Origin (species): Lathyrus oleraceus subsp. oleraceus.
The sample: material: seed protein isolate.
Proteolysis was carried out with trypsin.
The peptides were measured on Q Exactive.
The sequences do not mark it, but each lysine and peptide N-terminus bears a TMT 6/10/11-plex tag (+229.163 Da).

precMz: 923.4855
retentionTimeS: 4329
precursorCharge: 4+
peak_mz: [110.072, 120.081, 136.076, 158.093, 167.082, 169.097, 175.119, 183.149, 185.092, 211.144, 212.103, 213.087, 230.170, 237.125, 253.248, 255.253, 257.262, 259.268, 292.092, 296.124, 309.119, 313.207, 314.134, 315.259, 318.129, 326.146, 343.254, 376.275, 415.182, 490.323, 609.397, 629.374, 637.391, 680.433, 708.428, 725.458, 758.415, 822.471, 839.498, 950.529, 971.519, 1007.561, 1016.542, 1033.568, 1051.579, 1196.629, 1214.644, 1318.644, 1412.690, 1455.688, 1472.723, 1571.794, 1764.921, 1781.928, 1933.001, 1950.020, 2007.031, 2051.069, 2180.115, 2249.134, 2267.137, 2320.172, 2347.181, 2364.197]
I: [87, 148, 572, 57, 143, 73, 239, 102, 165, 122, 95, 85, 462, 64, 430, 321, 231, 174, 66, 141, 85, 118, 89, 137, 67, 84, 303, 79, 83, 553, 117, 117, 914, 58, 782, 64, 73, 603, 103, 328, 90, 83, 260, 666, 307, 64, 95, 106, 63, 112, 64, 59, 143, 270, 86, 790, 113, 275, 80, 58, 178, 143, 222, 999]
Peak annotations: 110.072 -> Imm-H, 120.081 -> Imm-F, 136.076 -> Imm-Y, 158.093 -> y1-NH3, 167.082 -> internal PS-H2O, 169.097 -> internal PA, 175.119 -> y1, 183.149 -> internal LP-CO, 185.092 -> internal PS, 211.144 -> internal LP, 230.170 -> whole tag, 296.124 -> internal PSE-H2O, 314.134 -> internal PSE, 315.259 -> a1, 318.129 -> internal SET, 343.254 -> b1, 415.182 -> internal PSET, 490.323 -> b2, 609.397 -> a3, 629.374 -> y5, 637.391 -> b3, 680.433 -> a4, 708.428 -> b4, 758.415 -> y6, 822.471 -> b5, 950.529 -> b6, 1033.568 -> b7-H2O, 1051.579 -> b7, 1196.629 -> b8-H2O, 1214.644 -> b8, 1318.644 -> y10-NH3, 1455.688 -> y11-NH3, 1472.723 -> y11, 1571.794 -> y12, 1781.928 -> y14, 1933.001 -> y16-NH3, 1950.020 -> y16, 2007.031 -> b16, 2051.069 -> y17, 2180.115 -> y18, 2249.134 -> y19-H2O, 2267.137 -> y19, 2347.181 -> y20-NH3, 2364.197 -> y20
Best candidate: IFFANQTYLPSETPAPLVHYREEELNNLR, confident
PTMs: only the fixed ones
Formula: C166[13C]4H257N42[15N]O49
Monoisotopic mass: 3689.9045 Da
Precursor mass error: +2.3 ppm
Cleavages seen: 20 of 28
Residues whose order the peaks leave open: P14-A15, H19-E23, L25-L28